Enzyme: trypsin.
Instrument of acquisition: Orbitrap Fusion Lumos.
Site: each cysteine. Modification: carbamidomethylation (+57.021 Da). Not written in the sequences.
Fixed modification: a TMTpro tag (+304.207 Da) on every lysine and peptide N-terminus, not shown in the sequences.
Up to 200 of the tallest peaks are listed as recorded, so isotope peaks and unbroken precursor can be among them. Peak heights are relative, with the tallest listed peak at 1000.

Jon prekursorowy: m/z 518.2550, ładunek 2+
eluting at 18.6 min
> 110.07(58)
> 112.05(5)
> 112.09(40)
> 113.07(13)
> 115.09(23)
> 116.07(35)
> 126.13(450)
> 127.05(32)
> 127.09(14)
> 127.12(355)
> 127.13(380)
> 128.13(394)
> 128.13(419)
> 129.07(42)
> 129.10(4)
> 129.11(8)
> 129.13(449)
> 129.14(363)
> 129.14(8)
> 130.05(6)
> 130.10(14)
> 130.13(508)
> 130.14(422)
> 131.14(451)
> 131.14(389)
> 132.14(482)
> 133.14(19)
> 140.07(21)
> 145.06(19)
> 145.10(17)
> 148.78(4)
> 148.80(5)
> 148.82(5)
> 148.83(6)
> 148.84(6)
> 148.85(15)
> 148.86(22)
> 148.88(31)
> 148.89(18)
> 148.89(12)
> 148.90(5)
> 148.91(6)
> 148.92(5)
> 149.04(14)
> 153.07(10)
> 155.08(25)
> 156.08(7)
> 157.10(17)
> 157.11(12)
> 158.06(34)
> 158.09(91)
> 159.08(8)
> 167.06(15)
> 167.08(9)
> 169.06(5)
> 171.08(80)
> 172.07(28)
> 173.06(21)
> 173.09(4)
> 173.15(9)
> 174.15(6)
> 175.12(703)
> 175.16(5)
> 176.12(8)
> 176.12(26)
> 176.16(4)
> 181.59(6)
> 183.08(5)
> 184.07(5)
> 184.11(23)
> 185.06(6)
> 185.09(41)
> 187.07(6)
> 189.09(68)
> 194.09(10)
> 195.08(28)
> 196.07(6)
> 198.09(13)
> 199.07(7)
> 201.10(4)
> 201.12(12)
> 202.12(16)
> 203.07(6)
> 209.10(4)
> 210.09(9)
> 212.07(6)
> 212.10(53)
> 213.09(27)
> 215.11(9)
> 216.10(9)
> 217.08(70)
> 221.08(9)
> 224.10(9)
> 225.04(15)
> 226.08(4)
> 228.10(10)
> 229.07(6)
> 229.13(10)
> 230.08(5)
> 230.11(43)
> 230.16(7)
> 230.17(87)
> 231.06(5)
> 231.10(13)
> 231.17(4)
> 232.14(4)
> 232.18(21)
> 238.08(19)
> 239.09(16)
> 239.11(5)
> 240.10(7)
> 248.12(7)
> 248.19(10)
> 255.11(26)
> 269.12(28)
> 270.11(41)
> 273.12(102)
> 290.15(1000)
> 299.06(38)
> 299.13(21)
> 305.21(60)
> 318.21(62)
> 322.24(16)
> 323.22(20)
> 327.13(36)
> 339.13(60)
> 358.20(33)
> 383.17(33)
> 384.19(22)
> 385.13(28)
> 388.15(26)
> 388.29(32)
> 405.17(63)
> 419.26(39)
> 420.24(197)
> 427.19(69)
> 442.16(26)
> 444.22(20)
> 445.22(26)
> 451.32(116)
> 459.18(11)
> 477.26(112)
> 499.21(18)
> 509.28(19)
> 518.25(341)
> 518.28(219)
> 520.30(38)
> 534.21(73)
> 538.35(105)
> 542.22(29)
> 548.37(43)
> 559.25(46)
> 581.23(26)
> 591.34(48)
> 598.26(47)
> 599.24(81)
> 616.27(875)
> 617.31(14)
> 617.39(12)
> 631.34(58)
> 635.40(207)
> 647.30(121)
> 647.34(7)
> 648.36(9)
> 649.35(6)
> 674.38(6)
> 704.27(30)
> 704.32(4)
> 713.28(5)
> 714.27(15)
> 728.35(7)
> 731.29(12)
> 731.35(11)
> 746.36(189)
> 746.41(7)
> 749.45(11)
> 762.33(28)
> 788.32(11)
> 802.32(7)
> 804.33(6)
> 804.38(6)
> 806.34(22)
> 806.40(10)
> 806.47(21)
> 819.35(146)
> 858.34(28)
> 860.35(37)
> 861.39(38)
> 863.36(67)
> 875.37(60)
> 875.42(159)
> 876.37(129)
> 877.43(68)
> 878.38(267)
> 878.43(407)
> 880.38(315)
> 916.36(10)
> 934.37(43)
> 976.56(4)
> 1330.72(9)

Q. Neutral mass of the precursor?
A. 1034.495 Da. Working: subtract the proton mass 1.00728 from the m/z, then multiply by 2.

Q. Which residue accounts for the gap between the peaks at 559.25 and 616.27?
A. Spacing 57.02 -> glycine (G), residue mass 57.02.

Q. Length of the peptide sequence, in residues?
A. 7 residues in total.

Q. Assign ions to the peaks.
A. 175.12 y1; 290.15 y2; 405.17 y3; 559.25 y5; 616.27 y6; 420.24 b1; 477.26 b2; 631.34 b4; 746.36 b5; 861.39 b6; 157.11 y1-H2O; 158.09 y1-NH3; 273.12 y2-NH3; 388.15 y3-NH3; 542.22 y5-NH3; 598.26 y6-H2O; 599.24 y6-NH3; 728.35 b5-H2O; 518.25 precursor²⁺; 127.09 int GP-CO; 145.06 int GD-CO; 155.08 int GP; 173.06 int GD; 203.07 int DD-CO; 212.10 int GPG; 231.06 int DD; 270.11 int PGD; 327.13 int GPGD; 385.13 int PGDD; 112.09 immonium R-NH3; 129.11 immonium R; 305.21 cleaved tag; 126.13 tag reporter; 127.12 tag reporter; 127.13 tag reporter; 128.13 tag reporter; 128.13 tag reporter; 129.13 tag reporter; 129.14 tag reporter; 129.14 tag reporter; 130.13 tag reporter; 130.14 tag reporter; 131.14 tag reporter; 131.14 tag reporter; 132.14 tag reporter; 133.14 tag reporter; 176.12 y1 isotope

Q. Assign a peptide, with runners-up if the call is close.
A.
1) DGPGDDR, 90%

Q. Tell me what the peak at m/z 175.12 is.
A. The signal at m/z 175.12 corresponds to y1, namely the last residue (R), charge 1+.

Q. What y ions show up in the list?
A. y1, y2, y3, y5 and y6.